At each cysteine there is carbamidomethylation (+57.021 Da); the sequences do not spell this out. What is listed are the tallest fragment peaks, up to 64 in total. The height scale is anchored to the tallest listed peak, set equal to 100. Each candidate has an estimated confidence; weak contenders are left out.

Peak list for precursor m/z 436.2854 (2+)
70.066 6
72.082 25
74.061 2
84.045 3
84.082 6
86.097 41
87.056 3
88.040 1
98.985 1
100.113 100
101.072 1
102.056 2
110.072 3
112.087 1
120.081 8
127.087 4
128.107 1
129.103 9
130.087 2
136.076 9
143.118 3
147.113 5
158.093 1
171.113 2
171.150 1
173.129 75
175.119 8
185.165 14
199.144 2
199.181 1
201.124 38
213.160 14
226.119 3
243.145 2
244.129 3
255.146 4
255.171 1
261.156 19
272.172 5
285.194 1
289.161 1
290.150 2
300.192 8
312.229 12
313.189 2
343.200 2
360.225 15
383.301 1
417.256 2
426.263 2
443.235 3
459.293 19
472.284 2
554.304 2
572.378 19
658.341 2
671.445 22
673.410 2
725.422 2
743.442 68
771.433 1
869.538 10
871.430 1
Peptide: SLVIVVNK
Estimated probability: 99%
Modified residues: none | Calculated monoisotopic mass: 870.5539 Da | Error: +2.7 ppm | Intensity explained: 57% | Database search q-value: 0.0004 | Precursor neutral mass: 870.556 Da | Order not fixed by the main ion series: S1-L2
Peak labels: 72.082 [immonium V], 84.082 [immonium K-NH3], 86.097 [immonium L/I], 87.056 [immonium N], 129.103 [y1-H2O], 130.087 [y1-NH3], 147.113 [y1], 171.150 [internal-VV-CO], 173.129 [a2], 185.165 [internal-LV-CO], 199.144 [internal-VV], 201.124 [b2], 213.160 [internal-LV], 243.145 [y2-H2O], 244.129 [y2-NH3], 261.156 [y2], 300.192 [b3], 312.229 [internal-VIV], 313.189 [internal-VVN], 343.200 [y3-NH3], 360.225 [y3], 459.293 [y4], 572.378 [y5], 671.445 [y6]

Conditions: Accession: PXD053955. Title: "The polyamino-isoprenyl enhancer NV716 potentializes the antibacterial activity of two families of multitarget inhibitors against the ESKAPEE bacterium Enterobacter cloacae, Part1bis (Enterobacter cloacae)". organism=Enterobacter cloacae. Sample conditions: strain: ATCC 23355; material: cell lysate; extract: streptavidin enrichment of click-labelled proteins. The peptides result from digestion with trypsin. Spectra were acquired on Q Exactive Plus. Multiply charged fragments may be listed at their singly charged m/z, since the data were charge-deconvoluted.